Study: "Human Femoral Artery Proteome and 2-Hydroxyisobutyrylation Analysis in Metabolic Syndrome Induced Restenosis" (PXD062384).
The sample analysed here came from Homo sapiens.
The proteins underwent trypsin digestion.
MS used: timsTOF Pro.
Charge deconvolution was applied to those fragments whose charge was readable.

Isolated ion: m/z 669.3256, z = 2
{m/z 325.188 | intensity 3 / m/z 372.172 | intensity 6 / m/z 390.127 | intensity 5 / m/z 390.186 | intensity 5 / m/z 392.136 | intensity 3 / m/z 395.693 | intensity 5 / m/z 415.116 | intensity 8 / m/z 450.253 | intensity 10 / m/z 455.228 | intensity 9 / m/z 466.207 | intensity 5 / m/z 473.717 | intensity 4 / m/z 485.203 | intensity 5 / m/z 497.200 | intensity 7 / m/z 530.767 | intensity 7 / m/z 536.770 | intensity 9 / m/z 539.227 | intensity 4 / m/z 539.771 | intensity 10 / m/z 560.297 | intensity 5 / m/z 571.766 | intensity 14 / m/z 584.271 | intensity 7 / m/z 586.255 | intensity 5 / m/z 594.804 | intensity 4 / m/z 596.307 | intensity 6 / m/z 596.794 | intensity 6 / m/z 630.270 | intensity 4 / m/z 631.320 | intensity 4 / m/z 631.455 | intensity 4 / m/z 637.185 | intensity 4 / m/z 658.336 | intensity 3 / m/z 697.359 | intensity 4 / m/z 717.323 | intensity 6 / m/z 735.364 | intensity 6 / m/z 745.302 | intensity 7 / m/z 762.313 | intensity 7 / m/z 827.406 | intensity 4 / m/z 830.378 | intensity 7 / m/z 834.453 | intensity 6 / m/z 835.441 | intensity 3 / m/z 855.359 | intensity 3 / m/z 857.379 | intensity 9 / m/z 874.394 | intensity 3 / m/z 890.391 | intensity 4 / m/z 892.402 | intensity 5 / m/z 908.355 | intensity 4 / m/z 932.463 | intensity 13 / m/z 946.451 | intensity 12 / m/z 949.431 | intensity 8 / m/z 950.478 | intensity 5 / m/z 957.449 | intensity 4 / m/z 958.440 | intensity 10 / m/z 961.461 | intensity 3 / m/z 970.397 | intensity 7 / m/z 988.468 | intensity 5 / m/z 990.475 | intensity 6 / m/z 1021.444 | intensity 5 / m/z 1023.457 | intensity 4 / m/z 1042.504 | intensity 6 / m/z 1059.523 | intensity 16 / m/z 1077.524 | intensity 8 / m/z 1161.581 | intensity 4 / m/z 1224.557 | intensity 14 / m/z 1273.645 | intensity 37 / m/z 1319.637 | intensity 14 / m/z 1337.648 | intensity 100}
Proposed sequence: LM(+15.99)QDKEEMIGK
Probability correct: 90%
Also possible: nothing close
Modified residues: oxidation on M2 | Elemental formula: C55H96N14O20S2 | Calculated mass: 1336.6367 Da | Matched intensity: 30% | Backbone bonds with an ion: 4 of 10
Assigned peaks:
{m/z 325.188 | intensity 3 | ann b3-CH4SO / m/z 372.172 | intensity 6 | ann b6-H2O^2 / m/z 390.127 | intensity 5 | ann ? / m/z 390.186 | intensity 5 | ann ? / m/z 392.136 | intensity 3 | ann ? / m/z 395.693 | intensity 5 | ann ? / m/z 415.116 | intensity 8 | ann ? / m/z 450.253 | intensity 10 | ann ? / m/z 455.228 | intensity 9 | ann ? / m/z 466.207 | intensity 5 | ann ? / m/z 473.717 | intensity 4 | ann ? / m/z 485.203 | intensity 5 | ann ? / m/z 497.200 | intensity 7 | ann ? / m/z 530.767 | intensity 7 | ann ? / m/z 536.770 | intensity 9 | ann ? / m/z 539.227 | intensity 4 | ann ? / m/z 539.771 | intensity 10 | ann ? / m/z 560.297 | intensity 5 | ann ? / m/z 571.766 | intensity 14 | ann ? / m/z 584.271 | intensity 7 | ann ? / m/z 586.255 | intensity 5 | ann ? / m/z 594.804 | intensity 4 | ann ? / m/z 596.307 | intensity 6 | ann ? / m/z 596.794 | intensity 6 | ann ? / m/z 630.270 | intensity 4 | ann ? / m/z 631.320 | intensity 4 | ann ? / m/z 631.455 | intensity 4 | ann ? / m/z 637.185 | intensity 4 | ann ? / m/z 658.336 | intensity 3 | ann ? / m/z 697.359 | intensity 4 | ann ? / m/z 717.323 | intensity 6 | ann ? / m/z 735.364 | intensity 6 | ann ? / m/z 745.302 | intensity 7 | ann ? / m/z 762.313 | intensity 7 | ann ? / m/z 827.406 | intensity 4 | ann ? / m/z 830.378 | intensity 7 | ann ? / m/z 834.453 | intensity 6 | ann ? / m/z 835.441 | intensity 3 | ann ? / m/z 855.359 | intensity 3 | ann ? / m/z 857.379 | intensity 9 | ann ? / m/z 874.394 | intensity 3 | ann ? / m/z 890.391 | intensity 4 | ann b7 / m/z 892.402 | intensity 5 | ann ? / m/z 908.355 | intensity 4 | ann ? / m/z 932.463 | intensity 13 | ann ? / m/z 946.451 | intensity 12 | ann ? / m/z 949.431 | intensity 8 | ann ? / m/z 950.478 | intensity 5 | ann ? / m/z 957.449 | intensity 4 | ann ? / m/z 958.440 | intensity 10 | ann ? / m/z 961.461 | intensity 3 | ann ? / m/z 970.397 | intensity 7 | ann ? / m/z 988.468 | intensity 5 | ann ? / m/z 990.475 | intensity 6 | ann ? / m/z 1021.444 | intensity 5 | ann b8 / m/z 1023.457 | intensity 4 | ann ? / m/z 1042.504 | intensity 6 | ann ? / m/z 1059.523 | intensity 16 | ann y9-H2O / m/z 1077.524 | intensity 8 | ann y9 / m/z 1161.581 | intensity 4 | ann ? / m/z 1224.557 | intensity 14 | ann y10 / m/z 1273.645 | intensity 37 | ann ? / m/z 1319.637 | intensity 14 | ann ? / m/z 1337.648 | intensity 100 | ann p}